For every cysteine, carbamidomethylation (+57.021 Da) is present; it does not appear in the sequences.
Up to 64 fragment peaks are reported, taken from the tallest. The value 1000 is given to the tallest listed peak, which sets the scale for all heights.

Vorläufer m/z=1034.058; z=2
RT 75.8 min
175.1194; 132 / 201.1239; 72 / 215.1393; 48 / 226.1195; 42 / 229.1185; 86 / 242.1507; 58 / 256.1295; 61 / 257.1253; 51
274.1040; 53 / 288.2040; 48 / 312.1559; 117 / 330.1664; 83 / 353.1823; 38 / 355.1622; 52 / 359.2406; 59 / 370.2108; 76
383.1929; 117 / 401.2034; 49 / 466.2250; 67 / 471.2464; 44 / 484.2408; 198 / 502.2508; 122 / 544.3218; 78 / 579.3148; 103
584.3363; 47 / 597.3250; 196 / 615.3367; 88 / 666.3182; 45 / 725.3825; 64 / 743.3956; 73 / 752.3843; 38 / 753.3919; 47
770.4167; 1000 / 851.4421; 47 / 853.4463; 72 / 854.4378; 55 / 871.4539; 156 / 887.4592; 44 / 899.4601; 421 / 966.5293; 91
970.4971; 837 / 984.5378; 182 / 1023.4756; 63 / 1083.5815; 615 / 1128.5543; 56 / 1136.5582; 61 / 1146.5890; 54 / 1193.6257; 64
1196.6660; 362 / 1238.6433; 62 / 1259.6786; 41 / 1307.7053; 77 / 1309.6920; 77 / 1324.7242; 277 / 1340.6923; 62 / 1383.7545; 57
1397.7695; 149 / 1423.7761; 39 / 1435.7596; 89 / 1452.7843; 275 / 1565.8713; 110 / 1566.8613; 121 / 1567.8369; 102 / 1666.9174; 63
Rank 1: DLTATLQQLIAEPENAALR
Match confidence: firm
Close rivals: n/a
Modified residues: none | Molecular formula: C89H151N25O31 | Cleavages seen: 15 of 18 | Protein match: Uncharacterized protein (GPY51_18350, A0A6L9JN01) | Taxon: Photorhabdus laumondii
Labelled peaks: 175.1194 y1, 201.1239 a2, 215.1393 int. LT, 229.1185 b2, 242.1507 int. LQ, 257.1253 int. QQ, 288.2040 y2, 312.1559 b3-H2O, 330.1664 b3, 359.2406 y3, 370.2108 int. LQQ, 383.1929 b4-H2O, 401.2034 b4, 484.2408 b5-H2O, 502.2508 b5, 544.3218 y5, 597.3250 b6-H2O, 615.3367 b6, 725.3825 b7-H2O, 743.3956 b7, 753.3919 y7-NH3, 770.4167 y7, 853.4463 b8-H2O, 854.4378 b8-H2O 13C, 871.4539 b8, 899.4601 y8, 966.5293 b9-H2O, 970.4971 y9, 984.5378 b9, 1083.5815 y10, 1196.6660 y11, 1307.7053 y12-NH3, 1324.7242 y12, 1435.7596 y13-NH3, 1452.7843 y13, 1565.8713 y14, 1566.8613 y14 13C, 1666.9174 y15

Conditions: This sample is of Photorhabdus laumondii origin. The sample was digested using trypsin. Instrument | Q Exactive.